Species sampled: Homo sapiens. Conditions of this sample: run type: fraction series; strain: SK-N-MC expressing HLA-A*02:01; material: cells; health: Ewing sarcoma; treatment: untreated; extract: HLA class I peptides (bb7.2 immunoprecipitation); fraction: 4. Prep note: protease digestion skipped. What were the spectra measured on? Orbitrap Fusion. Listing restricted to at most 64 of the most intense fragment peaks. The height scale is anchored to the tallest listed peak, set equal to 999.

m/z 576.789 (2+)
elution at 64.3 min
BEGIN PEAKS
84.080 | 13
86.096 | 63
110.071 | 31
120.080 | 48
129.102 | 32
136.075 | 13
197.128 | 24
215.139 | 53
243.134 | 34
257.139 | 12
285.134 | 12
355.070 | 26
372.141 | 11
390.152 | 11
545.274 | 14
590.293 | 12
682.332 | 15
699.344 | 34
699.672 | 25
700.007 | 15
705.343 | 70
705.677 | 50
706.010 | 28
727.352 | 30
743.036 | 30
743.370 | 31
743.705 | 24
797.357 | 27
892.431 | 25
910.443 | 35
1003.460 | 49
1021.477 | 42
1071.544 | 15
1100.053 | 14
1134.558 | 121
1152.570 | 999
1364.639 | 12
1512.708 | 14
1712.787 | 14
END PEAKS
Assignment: ELIDHHFEL - 99%
Modified residues: none; Chemical formula: C53H77N13O16; Calculated monoisotopic mass: 1151.5611 Da; Share of listed intensity explained: 70%; Cleavages seen: 6 of 8; Order not fixed by the main ion series: E1-L2, H6-F7
Annotation: 545.274 -> y4, 682.332 -> y5, 797.357 -> y6, 910.443 -> y7, 243.134 -> b2, 892.431 -> b7, 1021.477 -> b8, 590.293 -> b5-H2O, 727.352 -> b6-H2O, 1003.460 -> b8-H2O, 215.139 -> a2, 1152.570 -> precursor, 390.152 -> internal DHH, 86.096 -> Imm-L/I, 110.071 -> Imm-H, 120.080 -> Imm-F